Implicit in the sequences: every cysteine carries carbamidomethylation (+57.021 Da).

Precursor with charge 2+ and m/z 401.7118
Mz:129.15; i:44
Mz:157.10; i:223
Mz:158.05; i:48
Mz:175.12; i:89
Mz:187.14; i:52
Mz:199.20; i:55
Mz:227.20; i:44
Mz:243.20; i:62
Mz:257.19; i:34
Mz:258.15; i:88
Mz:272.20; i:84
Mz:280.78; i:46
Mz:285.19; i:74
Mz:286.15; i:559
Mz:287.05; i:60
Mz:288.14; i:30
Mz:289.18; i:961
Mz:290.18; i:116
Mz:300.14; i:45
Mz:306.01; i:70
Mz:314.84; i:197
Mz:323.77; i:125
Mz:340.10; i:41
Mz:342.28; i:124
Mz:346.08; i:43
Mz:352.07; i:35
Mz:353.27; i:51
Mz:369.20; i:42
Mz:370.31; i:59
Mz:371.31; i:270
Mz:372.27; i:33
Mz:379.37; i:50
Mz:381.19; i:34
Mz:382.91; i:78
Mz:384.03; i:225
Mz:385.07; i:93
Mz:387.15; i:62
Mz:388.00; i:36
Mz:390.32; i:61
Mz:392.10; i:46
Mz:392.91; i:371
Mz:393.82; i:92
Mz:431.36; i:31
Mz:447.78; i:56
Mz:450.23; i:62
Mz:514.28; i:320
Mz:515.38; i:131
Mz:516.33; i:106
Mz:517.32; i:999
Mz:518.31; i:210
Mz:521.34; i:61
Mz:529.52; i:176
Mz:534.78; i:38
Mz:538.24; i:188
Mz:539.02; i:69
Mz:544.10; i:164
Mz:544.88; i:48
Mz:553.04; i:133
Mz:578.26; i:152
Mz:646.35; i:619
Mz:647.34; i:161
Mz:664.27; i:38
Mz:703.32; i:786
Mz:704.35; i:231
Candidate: VGEIDNR
Confidence: 70%
Close rivals: VGELDNR - 20%
Leucine and isoleucine cannot be told apart here.
Fragment ions, assuming the first: 517.32 y_4 | 289.18 y_2 | 703.32 y_6 | 646.35 y_5 | 286.15 b_3 | 392.91 parent-H2O++ | 514.28 b_5 | 704.35 y_6 13C | 157.10 b_2 | 518.31 y_4 13C | 647.34 y_5 13C | 515.38 b_5 13C | 323.77 y_5++ | 175.12 y_1 | 258.15 a_3 | 272.20 y_2-NH3 | 387.15 y_3-NH3 | 129.15 a_2 | 381.19 b_4-H2O

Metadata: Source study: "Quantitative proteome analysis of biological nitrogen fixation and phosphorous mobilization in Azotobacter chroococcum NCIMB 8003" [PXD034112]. Cells washed in phosphate buffer, sonicated, proteins precipitated with 2D Clean-Up kit, resuspended in urea buffer; label-free LC-MS/MS on Orbitrap Fusion. The sample: organism: Azotobacter chroococcum; strain: NCIMB 8003; material: cells. Protein cleavage by trypsin. Setup: Orbitrap Fusion, CID. The fragment scans are low resolution (about ±0.5 m/z).